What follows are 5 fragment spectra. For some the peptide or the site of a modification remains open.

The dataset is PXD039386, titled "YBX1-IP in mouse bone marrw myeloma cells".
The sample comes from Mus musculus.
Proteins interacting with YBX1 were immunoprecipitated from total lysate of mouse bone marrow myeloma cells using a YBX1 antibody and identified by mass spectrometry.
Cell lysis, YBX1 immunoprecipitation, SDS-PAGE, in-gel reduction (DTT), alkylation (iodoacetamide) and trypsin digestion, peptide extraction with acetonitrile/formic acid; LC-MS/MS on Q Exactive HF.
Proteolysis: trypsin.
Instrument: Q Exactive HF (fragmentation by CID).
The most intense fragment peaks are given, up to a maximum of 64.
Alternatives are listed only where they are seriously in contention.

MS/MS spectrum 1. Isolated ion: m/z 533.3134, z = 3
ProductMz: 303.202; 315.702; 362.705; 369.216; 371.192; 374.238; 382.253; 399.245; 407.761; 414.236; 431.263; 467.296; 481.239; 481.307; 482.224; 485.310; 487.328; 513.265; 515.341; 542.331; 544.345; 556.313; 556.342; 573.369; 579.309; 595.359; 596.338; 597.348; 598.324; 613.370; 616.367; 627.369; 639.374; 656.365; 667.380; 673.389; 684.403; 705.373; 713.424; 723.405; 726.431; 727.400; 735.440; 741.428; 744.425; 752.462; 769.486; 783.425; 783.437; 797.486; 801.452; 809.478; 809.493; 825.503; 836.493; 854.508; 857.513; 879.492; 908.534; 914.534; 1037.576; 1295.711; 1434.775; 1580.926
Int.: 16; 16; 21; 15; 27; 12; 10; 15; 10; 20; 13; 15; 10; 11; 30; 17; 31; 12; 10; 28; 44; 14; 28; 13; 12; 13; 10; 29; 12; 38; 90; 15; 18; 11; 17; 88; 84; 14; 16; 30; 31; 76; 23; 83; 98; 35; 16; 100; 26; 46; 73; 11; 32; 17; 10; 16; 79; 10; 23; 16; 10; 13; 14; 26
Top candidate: not identified

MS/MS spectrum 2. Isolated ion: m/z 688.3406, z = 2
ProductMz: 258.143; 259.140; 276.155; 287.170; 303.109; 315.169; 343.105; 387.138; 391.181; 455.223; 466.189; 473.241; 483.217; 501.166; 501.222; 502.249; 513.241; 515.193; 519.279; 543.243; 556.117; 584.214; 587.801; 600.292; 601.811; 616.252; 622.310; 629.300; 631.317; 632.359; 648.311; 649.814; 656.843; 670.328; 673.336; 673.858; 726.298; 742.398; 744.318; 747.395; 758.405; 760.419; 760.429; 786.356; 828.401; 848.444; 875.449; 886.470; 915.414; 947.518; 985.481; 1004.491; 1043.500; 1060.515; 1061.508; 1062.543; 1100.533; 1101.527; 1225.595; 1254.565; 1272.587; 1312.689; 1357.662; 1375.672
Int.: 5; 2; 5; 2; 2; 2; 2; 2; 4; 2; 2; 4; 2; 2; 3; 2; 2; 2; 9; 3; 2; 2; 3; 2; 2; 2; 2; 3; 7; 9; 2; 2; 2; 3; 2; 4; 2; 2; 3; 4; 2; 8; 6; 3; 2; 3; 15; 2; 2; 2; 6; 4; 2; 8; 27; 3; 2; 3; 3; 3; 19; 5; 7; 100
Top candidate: GGSLGEN(deam)QIKDEK, near certain
Intensity explained: 64%
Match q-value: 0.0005
Protein match: Caldesmon 1 (Cald1, E9QA16)
Organism: Mus musculus
Annotated peaks: {"1375.672": "p", "1061.508": "y9", "875.449": "y7", "632.359": "y5", "519.279": "y4", "760.419": "y6", "631.317": "y11++", "985.481": "b10", "258.143": "y2-H2O", "276.155": "y2", "391.181": "y3", "1004.491": "y8", "587.801": "y10++", "501.222": "b6", "744.318": "b8", "1100.533": "b11", "726.298": "b8-H2O", "1043.500": "y9-H2O", "742.398": "y6-H2O", "502.249": "y4-NH3", "315.169": "b4", "287.170": "a4", "622.310": "y11-H2O++", "616.252": "b7", "483.217": "b6-H2O"}

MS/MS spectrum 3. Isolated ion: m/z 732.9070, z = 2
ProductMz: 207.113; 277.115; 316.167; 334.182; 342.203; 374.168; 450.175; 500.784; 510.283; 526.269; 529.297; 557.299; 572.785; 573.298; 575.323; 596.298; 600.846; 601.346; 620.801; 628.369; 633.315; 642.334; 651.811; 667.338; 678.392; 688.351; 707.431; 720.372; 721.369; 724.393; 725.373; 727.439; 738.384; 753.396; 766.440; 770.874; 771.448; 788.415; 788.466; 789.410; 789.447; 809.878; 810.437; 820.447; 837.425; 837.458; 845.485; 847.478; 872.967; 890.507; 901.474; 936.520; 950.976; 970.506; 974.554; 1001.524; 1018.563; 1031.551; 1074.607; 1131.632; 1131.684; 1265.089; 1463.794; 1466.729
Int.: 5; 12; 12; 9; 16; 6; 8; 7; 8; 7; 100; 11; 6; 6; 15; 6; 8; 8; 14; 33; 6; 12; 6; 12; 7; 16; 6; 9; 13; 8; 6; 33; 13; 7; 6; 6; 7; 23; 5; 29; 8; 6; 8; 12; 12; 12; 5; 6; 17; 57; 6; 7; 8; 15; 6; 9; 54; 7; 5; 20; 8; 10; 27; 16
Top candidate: FSVLQYVVPE(cam)VK, toss-up / FSVLQYVVPEVK(cam), long shot
Annotated peaks under the best match: {"529.297": "y4", "890.507": "y7", "1018.563": "y8", "727.439": "y6", "628.369": "y5", "1131.632": "y9", "575.323": "b5", "738.384": "b6", "721.369": "b6-NH3", "316.167": "b3-H2O", "837.458": "b7", "557.299": "b5-H2O", "720.372": "b6-H2O", "1001.524": "y8-NH3", "334.182": "b3", "724.393": "p-NH3++", "500.784": "y8-H2O++", "936.520": "b8", "207.113": "a2"}

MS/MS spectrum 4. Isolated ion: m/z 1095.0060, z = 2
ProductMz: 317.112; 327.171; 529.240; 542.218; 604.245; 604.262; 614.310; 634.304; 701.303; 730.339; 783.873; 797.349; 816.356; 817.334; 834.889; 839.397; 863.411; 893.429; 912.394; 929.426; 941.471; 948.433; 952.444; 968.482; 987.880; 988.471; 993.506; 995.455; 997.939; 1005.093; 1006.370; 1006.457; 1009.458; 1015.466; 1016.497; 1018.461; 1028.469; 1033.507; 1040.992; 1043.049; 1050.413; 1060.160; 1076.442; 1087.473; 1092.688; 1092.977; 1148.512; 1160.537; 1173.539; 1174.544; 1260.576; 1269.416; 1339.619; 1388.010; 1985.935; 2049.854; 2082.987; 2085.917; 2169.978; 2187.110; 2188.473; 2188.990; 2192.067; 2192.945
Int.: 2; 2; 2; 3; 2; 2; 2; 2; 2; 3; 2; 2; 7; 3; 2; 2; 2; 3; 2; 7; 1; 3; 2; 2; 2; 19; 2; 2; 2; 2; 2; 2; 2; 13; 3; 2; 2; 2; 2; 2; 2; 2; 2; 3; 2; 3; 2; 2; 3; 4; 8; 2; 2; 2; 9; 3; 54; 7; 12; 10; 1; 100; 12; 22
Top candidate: SLSN(deam)SNPDISGTPTSPDDEVR, toss-up / SLSNSN(deam)PDISGTPTSPDDEVR, long shot
Annotated peaks under the best match: {"2188.990": "p", "1015.466": "y9", "1260.576": "y12", "929.426": "b9", "1174.544": "b12", "1173.539": "y11", "730.339": "y6", "604.262": "b6", "912.394": "b9-NH3", "701.303": "b7"}

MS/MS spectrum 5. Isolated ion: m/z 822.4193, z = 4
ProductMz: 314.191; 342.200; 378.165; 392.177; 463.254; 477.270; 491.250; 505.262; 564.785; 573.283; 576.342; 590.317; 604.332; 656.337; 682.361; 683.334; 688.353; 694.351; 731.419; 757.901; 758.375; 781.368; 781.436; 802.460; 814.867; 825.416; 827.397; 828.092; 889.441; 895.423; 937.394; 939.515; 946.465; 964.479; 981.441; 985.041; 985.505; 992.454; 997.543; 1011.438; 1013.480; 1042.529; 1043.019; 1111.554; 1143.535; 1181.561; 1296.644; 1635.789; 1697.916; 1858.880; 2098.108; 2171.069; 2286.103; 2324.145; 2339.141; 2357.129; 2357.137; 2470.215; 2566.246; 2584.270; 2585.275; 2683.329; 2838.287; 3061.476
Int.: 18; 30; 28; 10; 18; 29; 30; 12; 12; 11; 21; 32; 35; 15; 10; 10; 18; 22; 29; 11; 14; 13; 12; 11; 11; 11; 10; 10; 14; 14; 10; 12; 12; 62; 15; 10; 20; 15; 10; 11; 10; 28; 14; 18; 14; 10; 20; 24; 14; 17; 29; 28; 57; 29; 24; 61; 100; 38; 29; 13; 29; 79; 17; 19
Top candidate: LLDYVVNIADSNGN(deam)TALHYSVSHANFPVVR, toss-up / LLDYVVNIADSN(deam)GNTALHYSVSHANFPVVR, long shot
Protein match: KN motif and ankyrin repeat domain-containing protein 2 (Kank2, Q8BX02)
Organism: Mus musculus
Annotated peaks under the best match: {"2683.329": "y25", "2357.129": "y22", "2286.103": "y21", "2470.215": "y23", "604.332": "b5", "491.250": "internal LDYV", "342.200": "b3", "477.270": "a4", "2585.275": "y24 isotope", "731.419": "y6", "2566.246": "y24-H2O", "378.165": "internal DYV", "1042.529": "y19++", "2171.069": "y20", "2339.141": "y22-H2O", "576.342": "a5", "985.505": "y18++", "688.353": "y12++", "1143.535": "y21++", "2584.270": "y24", "505.262": "b4", "939.515": "y8", "802.460": "y7"}